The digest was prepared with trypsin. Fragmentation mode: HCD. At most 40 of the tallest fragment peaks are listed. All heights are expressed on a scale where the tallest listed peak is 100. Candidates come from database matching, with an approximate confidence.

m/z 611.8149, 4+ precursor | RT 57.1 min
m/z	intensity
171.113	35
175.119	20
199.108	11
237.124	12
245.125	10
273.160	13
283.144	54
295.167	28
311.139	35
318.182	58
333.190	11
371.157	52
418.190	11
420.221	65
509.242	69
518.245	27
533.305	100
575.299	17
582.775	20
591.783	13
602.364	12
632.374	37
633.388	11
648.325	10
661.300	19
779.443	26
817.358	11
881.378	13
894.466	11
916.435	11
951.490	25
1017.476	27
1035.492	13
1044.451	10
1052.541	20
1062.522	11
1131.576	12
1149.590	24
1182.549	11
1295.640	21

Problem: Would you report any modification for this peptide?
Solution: The answer is no.

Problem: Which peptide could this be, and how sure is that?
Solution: GHEHTVSSVTFLPTGDFVLSASR
How sure: 99%
Not ruled out: none found

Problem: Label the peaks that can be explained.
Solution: 533.305 (y5) | 509.242 (b10-18^2) | 420.221 (y4) | 371.157 (internal PTGD) | 632.374 (y6) | 171.113 (internal PT-28) | 518.245 (b10^2) | 1017.476 (b10-18) | 779.443 (y7) | 951.490 (y9) | 1149.590 (y11) | 1295.640 (b12) | 582.775 (b11-18^2) | 1052.541 (y10) | 175.119 (y1) | 661.300 (b6) | 575.299 (y11^2) | 591.783 (b11^2) | 1035.492 (b10) | 1131.576 (y11-18) | 1182.549 (b11) | 916.435 (b9-18) | 333.190 (y3) | 199.108 (internal PT) | 894.466 (y8) | 817.358 (b8-18) | 418.190 (b8^2) | 648.325 (b12^2) | 245.125 (y2-17)